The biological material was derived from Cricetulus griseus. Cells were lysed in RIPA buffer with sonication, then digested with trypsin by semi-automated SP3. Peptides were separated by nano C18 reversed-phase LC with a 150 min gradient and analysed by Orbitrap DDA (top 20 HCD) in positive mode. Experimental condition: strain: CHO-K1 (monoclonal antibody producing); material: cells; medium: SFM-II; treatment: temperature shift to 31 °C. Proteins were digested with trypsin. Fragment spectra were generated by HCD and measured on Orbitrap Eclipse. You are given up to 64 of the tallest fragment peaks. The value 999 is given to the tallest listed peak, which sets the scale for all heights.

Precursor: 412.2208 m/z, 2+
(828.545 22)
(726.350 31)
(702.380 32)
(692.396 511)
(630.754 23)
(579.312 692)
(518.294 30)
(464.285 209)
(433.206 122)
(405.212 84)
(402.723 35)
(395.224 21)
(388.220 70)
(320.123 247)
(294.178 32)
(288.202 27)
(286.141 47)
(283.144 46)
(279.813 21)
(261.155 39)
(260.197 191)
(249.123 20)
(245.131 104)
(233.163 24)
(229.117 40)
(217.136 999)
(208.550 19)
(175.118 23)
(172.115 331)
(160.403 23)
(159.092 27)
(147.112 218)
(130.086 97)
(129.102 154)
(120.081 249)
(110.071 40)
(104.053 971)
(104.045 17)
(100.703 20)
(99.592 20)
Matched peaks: 104.053 immonium M; 129.102 y1-H2O; 130.086 y1-NH3; 147.112 y1; 217.136 a2; 245.131 b2; 260.197 y2; 433.206 internal LTM(+15.99)A; 579.312 y5; 692.396 y6
Possible identities:
* MLTM(+15.99)ALK (prob. 0.85)
Theoretical neutral mass: 822.4343 Da
Error: -8.8 ppm
Source protein: NACHT, LRR and PYD domains-containing protein 4C (I79_023019, G3IGU2)
Residues: 1487-1493
Precursor neutral mass: 822.427 Da